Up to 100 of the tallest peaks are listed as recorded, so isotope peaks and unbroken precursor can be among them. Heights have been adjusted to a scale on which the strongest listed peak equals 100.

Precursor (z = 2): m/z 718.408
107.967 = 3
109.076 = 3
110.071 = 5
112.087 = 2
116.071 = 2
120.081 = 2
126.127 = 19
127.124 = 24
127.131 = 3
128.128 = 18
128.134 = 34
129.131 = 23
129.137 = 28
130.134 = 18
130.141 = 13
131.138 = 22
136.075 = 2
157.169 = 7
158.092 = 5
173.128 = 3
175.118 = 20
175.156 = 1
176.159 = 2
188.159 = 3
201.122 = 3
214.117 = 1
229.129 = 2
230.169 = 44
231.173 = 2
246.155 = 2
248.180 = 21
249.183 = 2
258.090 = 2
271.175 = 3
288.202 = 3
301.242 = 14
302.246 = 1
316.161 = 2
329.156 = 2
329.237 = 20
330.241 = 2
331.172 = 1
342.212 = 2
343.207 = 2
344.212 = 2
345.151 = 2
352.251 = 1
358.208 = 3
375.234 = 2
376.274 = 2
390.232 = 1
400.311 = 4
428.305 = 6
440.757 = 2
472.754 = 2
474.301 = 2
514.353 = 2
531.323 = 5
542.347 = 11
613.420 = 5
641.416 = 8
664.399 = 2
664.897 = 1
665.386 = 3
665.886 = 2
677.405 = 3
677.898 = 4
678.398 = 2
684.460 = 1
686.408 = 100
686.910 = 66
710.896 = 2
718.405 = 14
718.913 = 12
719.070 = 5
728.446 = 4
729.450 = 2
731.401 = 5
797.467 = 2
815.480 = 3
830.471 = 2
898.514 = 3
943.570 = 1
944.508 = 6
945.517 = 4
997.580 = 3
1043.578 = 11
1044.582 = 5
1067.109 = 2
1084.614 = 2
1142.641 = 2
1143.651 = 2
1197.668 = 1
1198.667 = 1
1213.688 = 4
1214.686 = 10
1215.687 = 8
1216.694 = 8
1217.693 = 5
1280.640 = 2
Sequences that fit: {"(tmt)-VVNVSSM(ox)VSLR": "99%"}
Intensity explained: 79%; Bonds covered: 10 of 10; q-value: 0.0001; Source protein: Carbonyl reductase [NADPH] 1 (Cbr1, P48758); Protein positions: 135-145; Protein's organism: Mus musculus; Measured neutral mass: 1434.801 Da; Order taken from the database: none
Peaks accounted for:
686.408  p-CH4SO++
686.910  p-CH4SO++ isotope
230.169  cleaved tag
128.134  reporter ion
129.137  reporter ion
127.124  reporter ion
129.131  reporter ion
131.138  reporter ion
175.118  y1
329.237  b1
126.127  reporter ion
128.128  reporter ion
130.134  reporter ion
718.405  p++
301.242  a1
130.141  reporter ion
718.913  p++ isotope
1043.578  b8-H2O
542.347  b3
641.416  b4
944.508  b7-H2O
428.305  b2
158.092  y1-NH3
1044.582  b8-H2O isotope
613.420  a4
731.401  y7-CH4SO
728.446  b5
945.517  b7-H2O isotope
400.311  a2
815.480  b6
288.202  y2
271.175  y2-NH3
358.208  y3-NH3
898.514  b7-CH4SO
127.131  reporter ion
997.580  b8-CH4SO
797.467  b6-H2O
830.471  y8-CH4SO
231.173  cleaved tag isotope
1084.614  b9-CH4SO
514.353  a3
375.234  y3
474.301  y4
330.241  b1 isotope
729.450  b5 isotope
112.087  immonium R-NH3
302.246  a1 isotope

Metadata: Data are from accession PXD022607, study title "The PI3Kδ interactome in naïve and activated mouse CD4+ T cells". organism=Mus musculus. The sample: material: CD4+ T cell blasts; extract: streptavidin affinity purification; mixed: p110δ-AviTag vs control pull-down, unstimulated vs TCR-stimulated. The protease used was trypsin. Recorded with HCD fragmentation (instrument: Q Exactive Plus).